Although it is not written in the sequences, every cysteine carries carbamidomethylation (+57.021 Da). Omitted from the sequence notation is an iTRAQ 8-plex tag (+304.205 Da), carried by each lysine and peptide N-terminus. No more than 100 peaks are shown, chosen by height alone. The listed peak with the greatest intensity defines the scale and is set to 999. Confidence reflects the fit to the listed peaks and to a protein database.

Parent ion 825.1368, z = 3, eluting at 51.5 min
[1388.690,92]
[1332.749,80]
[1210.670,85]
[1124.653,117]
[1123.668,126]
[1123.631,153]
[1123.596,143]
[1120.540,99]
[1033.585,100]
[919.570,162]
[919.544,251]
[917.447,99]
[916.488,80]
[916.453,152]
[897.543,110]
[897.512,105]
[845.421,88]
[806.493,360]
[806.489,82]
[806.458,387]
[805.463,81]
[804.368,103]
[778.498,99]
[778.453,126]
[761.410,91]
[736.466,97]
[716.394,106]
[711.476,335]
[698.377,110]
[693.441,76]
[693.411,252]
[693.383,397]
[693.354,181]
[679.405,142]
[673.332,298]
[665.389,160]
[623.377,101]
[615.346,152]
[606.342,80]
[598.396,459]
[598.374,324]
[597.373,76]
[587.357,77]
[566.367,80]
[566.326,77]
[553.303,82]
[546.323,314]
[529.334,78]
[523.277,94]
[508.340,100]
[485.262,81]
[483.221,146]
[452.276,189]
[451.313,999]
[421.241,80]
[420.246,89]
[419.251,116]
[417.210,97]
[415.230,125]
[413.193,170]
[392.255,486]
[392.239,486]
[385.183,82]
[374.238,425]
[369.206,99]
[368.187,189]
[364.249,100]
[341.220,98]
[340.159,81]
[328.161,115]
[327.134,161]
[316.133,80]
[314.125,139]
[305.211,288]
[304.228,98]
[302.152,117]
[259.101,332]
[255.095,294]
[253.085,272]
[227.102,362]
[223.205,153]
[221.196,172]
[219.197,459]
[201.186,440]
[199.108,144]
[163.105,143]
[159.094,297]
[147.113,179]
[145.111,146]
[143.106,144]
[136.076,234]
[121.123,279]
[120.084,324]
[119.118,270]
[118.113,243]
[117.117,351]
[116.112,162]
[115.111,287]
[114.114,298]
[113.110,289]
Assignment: SPGFLINETSPEWLFK
Assignment confidence: almost certain, 99%
Share of listed intensity explained: 40%; Bond coverage: 12 of 15; Measured neutral mass: 2472.389 Da
Labelled peaks: 451.313 y1 | 598.374 y2 | 711.476 y3 | 897.543 y4 | 1123.631 y6 | 1210.670 y7 | 392.239 b1 | 546.323 b3 | 693.383 b4 | 806.458 b5 | 919.544 b6 | 1033.585 b7 | 364.249 a1 | 665.389 a4 | 374.238 int. FLI | 415.230 int. PGFL | 673.332 int. PEWLF | 159.094 imm W | 305.211 intact tag | 113.110 reporter | 114.114 reporter | 115.111 reporter | 116.112 reporter | 117.117 reporter | 118.113 reporter | 119.118 reporter

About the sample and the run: The material is from Arachis hypogaea. Sample conditions: run type: fraction series; material: shell; extract: high-pH reversed-phase peptide fraction; itraq channels: mixed treatment conditions. Digestion: trypsin. Tandem mass spectra were obtained on TripleTOF 5600.